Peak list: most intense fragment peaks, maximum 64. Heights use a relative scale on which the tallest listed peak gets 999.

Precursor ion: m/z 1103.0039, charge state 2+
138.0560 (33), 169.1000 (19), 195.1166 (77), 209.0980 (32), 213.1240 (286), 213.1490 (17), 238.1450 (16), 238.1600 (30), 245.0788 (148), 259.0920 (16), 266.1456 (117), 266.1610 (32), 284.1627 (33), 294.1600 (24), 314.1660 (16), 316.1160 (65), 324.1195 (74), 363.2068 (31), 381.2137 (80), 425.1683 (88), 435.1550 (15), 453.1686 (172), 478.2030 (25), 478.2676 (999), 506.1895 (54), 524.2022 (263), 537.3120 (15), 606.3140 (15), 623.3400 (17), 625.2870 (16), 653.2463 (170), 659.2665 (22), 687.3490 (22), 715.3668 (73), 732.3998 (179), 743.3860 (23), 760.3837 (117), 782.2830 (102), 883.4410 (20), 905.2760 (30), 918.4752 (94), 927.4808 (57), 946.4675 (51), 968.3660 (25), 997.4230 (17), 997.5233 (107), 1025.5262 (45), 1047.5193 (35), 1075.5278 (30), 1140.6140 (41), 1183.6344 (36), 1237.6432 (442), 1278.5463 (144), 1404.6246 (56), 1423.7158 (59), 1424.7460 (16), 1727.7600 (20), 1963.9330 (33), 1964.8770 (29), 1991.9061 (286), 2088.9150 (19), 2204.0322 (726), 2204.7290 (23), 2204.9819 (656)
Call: [-17.0265]-QPDEAEEWPGRPQSHPPAPP
Reliability: 99%
Modifications: cyclisation to pyroglutamate on the N-terminus; Calculated monoisotopic mass: 2203.9923 Da; Error: +0.4 ppm; Bonds covered: 11 of 19; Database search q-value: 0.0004; Protein match: Proline-rich transmembrane protein 3 (PRRT3, Q5FWE3); Protein positions: 389-408; Taxon: Homo sapiens; Order not shown by the fragments: Q1-D3, P9-R11, P12-H15
Matched peaks:
138.0560 33 n/a
169.1000 19 n/a
195.1166 77 n/a
209.0980 32 n/a
213.1240 286 y(2)
213.1490 17 n/a
238.1450 16 n/a
238.1600 30 n/a
245.0788 148 DE internal
259.0920 16 EE internal
266.1456 117 n/a
266.1610 32 n/a
284.1627 33 y(3)
294.1600 24 n/a
314.1660 16 n/a
316.1160 65 DEA internal
324.1195 74 b(3)
363.2068 31 y(4)-H2O
381.2137 80 y(4)
425.1683 88 a(4)
435.1550 15 b(4)-H2O
453.1686 172 b(4)
478.2030 25 n/a
478.2676 999 y(5)
506.1895 54 b(5)-H2O
524.2022 263 b(5)
537.3120 15 n/a
606.3140 15 n/a
623.3400 17 n/a
625.2870 16 n/a
653.2463 170 b(6)
659.2665 22 n/a
687.3490 22 n/a
715.3668 73 n/a
732.3998 179 n/a
743.3860 23 n/a
760.3837 117 n/a
782.2830 102 b(7)
883.4410 20 n/a
905.2760 30 n/a
918.4752 94 n/a
927.4808 57 y(9)
946.4675 51 n/a
968.3660 25 b(8)
997.4230 17 n/a
997.5233 107 n/a
1025.5262 45 n/a
1047.5193 35 n/a
1075.5278 30 n/a
1140.6140 41 n/a
1183.6344 36 n/a
1237.6432 442 y(12)
1278.5463 144 b(11)
1404.6246 56 n/a
1423.7158 59 y(13)
1424.7460 16 n/a
1727.7600 20 b(15)
1963.9330 33 n/a
1964.8770 29 n/a
1991.9061 286 n/a
2088.9150 19 n/a
2204.0322 726 n/a
2204.7290 23 n/a
2204.9819 656 n/a

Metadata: The sample was taken from Homo sapiens. Peptides analyzed as is, no protease digest. Spectra were acquired on TripleTOF 5600.